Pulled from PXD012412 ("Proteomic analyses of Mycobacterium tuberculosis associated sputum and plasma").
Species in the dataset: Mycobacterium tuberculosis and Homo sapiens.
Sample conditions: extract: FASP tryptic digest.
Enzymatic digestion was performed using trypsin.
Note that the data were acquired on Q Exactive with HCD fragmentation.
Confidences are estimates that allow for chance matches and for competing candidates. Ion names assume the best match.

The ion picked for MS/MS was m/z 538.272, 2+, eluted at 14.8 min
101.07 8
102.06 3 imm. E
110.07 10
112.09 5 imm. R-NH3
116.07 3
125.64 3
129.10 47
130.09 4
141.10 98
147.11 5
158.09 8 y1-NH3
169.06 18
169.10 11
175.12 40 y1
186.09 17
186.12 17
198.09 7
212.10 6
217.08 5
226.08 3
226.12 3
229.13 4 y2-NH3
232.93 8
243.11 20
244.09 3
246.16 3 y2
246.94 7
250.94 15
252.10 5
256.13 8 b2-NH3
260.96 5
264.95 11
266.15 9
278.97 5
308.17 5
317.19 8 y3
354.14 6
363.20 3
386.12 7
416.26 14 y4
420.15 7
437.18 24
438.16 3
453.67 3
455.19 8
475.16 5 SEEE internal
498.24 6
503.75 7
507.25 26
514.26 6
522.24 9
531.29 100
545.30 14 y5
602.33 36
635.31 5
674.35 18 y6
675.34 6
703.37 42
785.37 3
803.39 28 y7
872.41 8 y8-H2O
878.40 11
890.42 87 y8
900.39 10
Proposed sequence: K(+57.02)SEEEVAAR - 50%; else (+57.02)-KSEEEVAAR - 40%
From protein: Lactotransferrin (LTF, P02788)
Position in protein: 352-360
Protein's organism: Homo sapiens